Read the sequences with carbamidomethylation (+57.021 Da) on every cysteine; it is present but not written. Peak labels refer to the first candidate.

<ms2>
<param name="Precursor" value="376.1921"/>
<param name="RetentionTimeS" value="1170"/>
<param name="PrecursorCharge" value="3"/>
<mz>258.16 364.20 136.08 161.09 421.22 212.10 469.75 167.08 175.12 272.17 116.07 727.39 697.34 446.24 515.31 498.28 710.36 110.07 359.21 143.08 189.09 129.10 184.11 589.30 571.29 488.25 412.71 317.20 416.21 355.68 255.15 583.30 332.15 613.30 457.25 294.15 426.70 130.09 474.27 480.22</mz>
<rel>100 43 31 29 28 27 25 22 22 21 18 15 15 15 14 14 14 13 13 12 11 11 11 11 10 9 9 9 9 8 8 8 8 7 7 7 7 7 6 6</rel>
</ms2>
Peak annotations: 175.12 is y1+, 272.17 is y2+, 515.31 is y4+, 258.16 is y4++, 727.39 is y6+, 364.20 is y6++, 421.22 is y7++, 469.75 is y8++, 189.09 is b2+, 255.15 is y2-NH3+, 498.28 is y4-NH3+, 613.30 is y5-NH3+, 710.36 is y6-NH3+, 355.68 is y6-NH3++, 412.71 is y7-NH3++, 161.09 is a2+, 184.11 is int(PN-CO), 212.10 is int(PN)
Top candidate: TSPNPDSRPR, near certain, 99%
Intensity explained: 62%
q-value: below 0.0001
Protein match: DNA translocase FtsK (ftsK, P9WNA3)
Taxon: Mycobacterium tuberculosis
Order not shown by the fragments: T1-S2, P5-D6, S7-R8

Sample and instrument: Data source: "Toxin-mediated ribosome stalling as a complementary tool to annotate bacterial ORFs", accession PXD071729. The sample is from Mycobacterium tuberculosis H37Rv. Protease for the digest: trypsin. Acquired on Orbitrap Eclipse.